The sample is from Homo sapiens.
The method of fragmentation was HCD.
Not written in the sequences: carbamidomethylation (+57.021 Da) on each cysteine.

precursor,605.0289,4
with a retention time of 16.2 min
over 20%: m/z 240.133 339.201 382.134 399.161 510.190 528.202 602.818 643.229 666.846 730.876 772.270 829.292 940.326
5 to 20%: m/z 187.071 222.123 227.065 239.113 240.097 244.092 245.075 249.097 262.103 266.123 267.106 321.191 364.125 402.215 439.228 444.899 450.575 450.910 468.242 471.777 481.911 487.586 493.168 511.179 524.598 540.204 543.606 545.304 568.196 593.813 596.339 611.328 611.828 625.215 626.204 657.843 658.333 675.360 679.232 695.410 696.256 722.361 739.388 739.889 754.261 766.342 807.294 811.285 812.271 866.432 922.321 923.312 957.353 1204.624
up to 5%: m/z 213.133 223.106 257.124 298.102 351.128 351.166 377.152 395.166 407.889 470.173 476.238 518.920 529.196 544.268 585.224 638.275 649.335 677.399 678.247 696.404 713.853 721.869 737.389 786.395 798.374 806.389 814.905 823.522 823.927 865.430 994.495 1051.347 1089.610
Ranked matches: {"[-17.0265]-QKVEKVKHEDQQQGEDEHQD": "99%"}
Modified residues: cyclisation to pyroglutamate on the N-terminus
Elemental formula: C99H153N31O40
Calculated mass: 2416.0891 Da
Precursor mass error: -1.1 ppm
Matched intensity: 74%
Backbone bonds with an ion: 15 of 19
From protein: Beta-casein (CSN2, P05814)
Location: 34-53
Observed mass: 2416.086 Da
Fragment ions: GE internal = 187.071; b2-H2O+ = 222.123; b2-NH3+ = 223.106; HE-CO internal = 239.113; b2+ = 240.133; y2-H2O+ = 244.092; y2-NH3+ = 245.075; HE-H2O internal = 249.097; QQ internal = 257.124; y2+ = 262.103; HQ internal = 266.123; HE internal = 267.106; b3-H2O+ = 321.191; b3+ = 339.201; y3-NH3+ = 382.134; EHQ internal = 395.166; y3+ = 399.161; b10+++ = 402.215; b11+++ = 444.899; b4+ = 468.242; y8-H2O++ = 470.173; b8-H2O++ = 471.777; b12+++ = 487.586; y4-H2O+ = 510.190; y4-NH3+ = 511.179; y4+ = 528.202; b9++ = 545.304; b10-H2O++ = 593.813; b5+ = 596.339; b10++ = 602.818; y5-H2O+ = 625.215; y5-NH3+ = 626.204; y5+ = 643.229; b11-H2O++ = 657.843; b11-NH3++ = 658.333; b11++ = 666.846; b6-H2O+ = 677.399; b6+ = 695.410; b12-H2O++ = 721.869; b12-NH3++ = 722.361; b12++ = 730.876; y6-H2O+ = 754.261; y6+ = 772.270; b13-NH3++ = 786.395; y7-H2O+ = 811.285; y7-NH3+ = 812.271; b14-NH3++ = 814.905; y7+ = 829.292; y8-NH3+ = 940.326; y8+ = 957.353; b9+ = 1089.610; b10+ = 1204.624